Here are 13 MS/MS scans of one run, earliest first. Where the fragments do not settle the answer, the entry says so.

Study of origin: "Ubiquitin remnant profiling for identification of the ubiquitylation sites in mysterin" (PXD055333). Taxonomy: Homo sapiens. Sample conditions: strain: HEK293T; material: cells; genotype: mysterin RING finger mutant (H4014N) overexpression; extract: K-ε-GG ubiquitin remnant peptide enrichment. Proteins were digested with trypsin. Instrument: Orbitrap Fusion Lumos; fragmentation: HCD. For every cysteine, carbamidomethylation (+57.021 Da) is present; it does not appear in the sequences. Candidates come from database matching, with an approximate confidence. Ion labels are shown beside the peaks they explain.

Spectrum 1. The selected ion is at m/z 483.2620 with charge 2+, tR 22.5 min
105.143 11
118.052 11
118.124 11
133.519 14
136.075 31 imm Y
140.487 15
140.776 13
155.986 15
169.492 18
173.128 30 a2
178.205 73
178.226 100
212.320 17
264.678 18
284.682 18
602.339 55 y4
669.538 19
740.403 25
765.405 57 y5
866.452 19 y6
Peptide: VTYGQK(gg)R, probability 98%
Elemental formula: C41H68N14O13; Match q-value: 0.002; Observed mass: 964.509 Da; Order not shown by the fragments: G4-R7

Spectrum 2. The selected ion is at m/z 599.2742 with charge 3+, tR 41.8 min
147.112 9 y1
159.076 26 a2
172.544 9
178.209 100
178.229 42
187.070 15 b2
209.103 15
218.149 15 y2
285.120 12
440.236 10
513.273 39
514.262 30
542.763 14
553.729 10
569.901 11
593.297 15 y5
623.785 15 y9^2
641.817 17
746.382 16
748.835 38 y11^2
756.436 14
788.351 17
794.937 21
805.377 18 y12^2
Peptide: DAIYSHK(gg)NCPYDAK, probability 90%
Elemental formula: C77H114N22O26S; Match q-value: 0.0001; Observed mass: 1794.801 Da; Order not shown by the fragments: D1-A2, Y4-S5, H6-C9, P10-D12

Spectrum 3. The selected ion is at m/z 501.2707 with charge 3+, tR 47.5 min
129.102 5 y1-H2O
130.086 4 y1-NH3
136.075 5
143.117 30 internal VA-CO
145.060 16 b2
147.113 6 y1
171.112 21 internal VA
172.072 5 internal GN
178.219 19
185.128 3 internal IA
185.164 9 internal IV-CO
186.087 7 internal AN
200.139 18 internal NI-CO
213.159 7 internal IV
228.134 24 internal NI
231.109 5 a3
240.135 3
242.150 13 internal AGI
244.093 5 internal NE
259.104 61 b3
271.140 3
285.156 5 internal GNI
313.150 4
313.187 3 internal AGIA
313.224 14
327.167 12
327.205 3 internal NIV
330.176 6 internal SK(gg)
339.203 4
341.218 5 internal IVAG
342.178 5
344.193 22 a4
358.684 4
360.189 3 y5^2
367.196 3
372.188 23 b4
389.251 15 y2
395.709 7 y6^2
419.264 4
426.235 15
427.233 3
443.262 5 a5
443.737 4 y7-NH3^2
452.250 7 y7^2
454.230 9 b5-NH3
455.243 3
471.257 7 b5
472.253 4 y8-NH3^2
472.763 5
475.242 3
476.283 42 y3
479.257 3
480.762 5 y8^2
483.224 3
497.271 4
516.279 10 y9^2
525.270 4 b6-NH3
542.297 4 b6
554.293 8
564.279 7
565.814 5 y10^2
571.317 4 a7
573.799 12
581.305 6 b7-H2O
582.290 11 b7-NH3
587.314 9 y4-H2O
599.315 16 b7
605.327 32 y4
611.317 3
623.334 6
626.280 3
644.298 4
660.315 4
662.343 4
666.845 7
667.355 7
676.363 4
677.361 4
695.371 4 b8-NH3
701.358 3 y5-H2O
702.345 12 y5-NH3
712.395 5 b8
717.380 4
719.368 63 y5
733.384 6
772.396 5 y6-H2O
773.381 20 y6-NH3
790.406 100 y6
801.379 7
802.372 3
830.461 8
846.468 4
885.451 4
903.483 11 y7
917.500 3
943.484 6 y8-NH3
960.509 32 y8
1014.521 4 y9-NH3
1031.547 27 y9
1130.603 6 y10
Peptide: SGNIVAGIANESK(gg)K, probability 99%
Elemental formula: C62H108N20O23; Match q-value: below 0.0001; Observed mass: 1500.790 Da; Order not shown by the fragments: S1-G2

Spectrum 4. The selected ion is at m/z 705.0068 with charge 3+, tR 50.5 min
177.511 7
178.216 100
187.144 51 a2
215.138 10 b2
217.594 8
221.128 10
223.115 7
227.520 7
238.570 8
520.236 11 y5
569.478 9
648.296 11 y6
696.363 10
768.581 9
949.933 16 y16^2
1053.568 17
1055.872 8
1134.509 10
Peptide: TITFTSSK(gg)NEELQGNDSK, probability 60% / anything else, probability 40%
Observed mass: 2111.999 Da

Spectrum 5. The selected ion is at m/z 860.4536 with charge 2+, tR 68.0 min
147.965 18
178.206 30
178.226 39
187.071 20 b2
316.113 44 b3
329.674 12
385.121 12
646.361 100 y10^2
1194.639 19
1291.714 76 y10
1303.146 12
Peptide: (ac)-SGELPPNINIK(gg)EPR, probability 90%
Elemental formula: C74H122N22O25; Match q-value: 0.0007; Observed mass: 1718.893 Da; Order not shown by the fragments: S1-G2, P5-R14

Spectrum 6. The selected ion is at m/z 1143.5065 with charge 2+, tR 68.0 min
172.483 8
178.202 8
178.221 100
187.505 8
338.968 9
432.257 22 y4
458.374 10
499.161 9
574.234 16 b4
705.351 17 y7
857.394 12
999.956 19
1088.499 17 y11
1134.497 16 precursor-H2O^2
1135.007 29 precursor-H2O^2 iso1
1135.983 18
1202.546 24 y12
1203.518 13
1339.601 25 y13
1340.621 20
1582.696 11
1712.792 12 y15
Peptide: (ac)-MDWVMK(gg)HNGPNDASDGTVR, probability 90%
Elemental formula: C94H144N30O33S2; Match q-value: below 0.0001; Observed mass: 2284.998 Da; Order not shown by the fragments: M1-V4, M5-K6, G9-D12, A13-D15, G16-R19

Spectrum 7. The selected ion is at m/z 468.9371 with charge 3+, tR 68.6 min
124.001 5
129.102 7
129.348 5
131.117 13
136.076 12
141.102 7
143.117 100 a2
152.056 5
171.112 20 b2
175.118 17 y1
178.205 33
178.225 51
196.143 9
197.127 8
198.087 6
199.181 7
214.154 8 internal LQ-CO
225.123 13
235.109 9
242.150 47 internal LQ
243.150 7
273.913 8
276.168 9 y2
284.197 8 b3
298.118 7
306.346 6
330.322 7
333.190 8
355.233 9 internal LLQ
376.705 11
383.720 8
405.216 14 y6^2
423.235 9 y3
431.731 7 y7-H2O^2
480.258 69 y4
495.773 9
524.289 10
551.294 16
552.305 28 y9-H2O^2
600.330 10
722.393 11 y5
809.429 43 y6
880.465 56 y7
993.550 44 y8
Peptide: GLLQLASK(gg)GFTR, probability 99%
Elemental formula: C62H105N19O18; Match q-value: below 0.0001; Observed mass: 1403.789 Da; Order not shown by the fragments: G1-L2

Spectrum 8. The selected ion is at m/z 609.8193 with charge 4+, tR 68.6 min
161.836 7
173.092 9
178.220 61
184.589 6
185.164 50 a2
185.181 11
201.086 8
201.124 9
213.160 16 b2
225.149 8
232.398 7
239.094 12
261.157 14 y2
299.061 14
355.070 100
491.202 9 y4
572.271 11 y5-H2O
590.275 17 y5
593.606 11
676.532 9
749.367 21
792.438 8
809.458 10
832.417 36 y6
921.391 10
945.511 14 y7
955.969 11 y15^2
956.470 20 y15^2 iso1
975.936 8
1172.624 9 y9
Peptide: LVEALCAEHQINLIK(gg)VDDNK, probability 90%
Elemental formula: C104H174N30O35S; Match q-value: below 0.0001; Observed mass: 2435.248 Da; Order not shown by the fragments: L1-V2, E3-L5, C6-I11, N12-L13, N19-K20

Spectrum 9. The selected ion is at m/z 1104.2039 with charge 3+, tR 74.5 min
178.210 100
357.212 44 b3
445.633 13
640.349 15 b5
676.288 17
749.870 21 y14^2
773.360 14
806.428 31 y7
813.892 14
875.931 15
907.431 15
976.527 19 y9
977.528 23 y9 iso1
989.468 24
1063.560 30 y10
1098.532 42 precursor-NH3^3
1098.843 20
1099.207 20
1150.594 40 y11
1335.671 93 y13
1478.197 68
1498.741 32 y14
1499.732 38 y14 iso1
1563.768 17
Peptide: KVEPWK(gg)EQFFESYYGQSSGLSLEDSKK, probability 90%
Elemental formula: C150H220N36O49; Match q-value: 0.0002; Observed mass: 3309.590 Da; Order not shown by the fragments: K1-E3, P4-W5, K6-Y13, G15-Q16, G19-L20, S21-K27

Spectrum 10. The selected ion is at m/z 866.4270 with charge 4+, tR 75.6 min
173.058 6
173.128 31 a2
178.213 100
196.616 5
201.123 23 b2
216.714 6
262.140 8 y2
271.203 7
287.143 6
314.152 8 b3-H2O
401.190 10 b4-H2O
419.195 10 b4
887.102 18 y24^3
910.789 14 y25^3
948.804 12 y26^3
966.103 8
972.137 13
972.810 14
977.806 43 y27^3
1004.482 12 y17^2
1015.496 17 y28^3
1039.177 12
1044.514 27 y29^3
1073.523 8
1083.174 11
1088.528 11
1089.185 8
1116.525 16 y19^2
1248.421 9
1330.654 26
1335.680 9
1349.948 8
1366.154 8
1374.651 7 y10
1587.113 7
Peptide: SLMSISNAGSGLLSHSSTLTGSPIMEEK(gg)RDDK, probability 90%
Elemental formula: C142H240N42O54S2; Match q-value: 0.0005; Observed mass: 3461.679 Da; Order not shown by the fragments: S1-L2, G9-L13, S14-H15, S16-S22, P23-D30, D31-K32

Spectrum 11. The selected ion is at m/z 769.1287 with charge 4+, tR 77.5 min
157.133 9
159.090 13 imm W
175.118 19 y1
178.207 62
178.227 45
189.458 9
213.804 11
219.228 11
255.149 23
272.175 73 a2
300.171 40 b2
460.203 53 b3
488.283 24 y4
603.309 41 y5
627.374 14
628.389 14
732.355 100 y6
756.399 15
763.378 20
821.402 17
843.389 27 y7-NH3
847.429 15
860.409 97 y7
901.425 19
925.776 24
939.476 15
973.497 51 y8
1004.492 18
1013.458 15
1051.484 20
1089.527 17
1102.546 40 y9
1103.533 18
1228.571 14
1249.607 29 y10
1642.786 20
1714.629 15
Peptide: WLCPSTKPGEK(gg)PSELFELQEDEALR, probability 50% / WLCPSTK(gg)PGEKPSELFELQEDEALR, probability 40%
Positional isomers that this scan does not fully resolve.
Observed mass: 3072.486 Da

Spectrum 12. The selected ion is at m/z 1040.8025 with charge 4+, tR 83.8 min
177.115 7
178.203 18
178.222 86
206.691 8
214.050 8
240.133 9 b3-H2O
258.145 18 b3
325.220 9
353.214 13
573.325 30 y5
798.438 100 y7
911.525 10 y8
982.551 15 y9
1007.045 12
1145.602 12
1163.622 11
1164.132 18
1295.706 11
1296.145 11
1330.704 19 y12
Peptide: GVTIPYRPK(gg)PSSSPVIFAGGQAYTIQGQYAIPQPDLTK, probability 60% / anything else, probability 40%
Observed mass: 4159.181 Da

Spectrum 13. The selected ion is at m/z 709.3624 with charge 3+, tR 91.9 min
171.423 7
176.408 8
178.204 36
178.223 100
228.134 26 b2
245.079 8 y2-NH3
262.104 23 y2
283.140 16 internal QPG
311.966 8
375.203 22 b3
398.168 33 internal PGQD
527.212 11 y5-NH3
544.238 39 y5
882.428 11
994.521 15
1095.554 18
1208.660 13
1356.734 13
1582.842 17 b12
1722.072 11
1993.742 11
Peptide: LNFLTK(gg)IHEMLQPGQDQ, probability 90%
Elemental formula: C93H148N26O29S; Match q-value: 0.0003; Observed mass: 2125.065 Da; Order not shown by the fragments: L1-N2, L4-Q12, P13-Q15, D16-Q17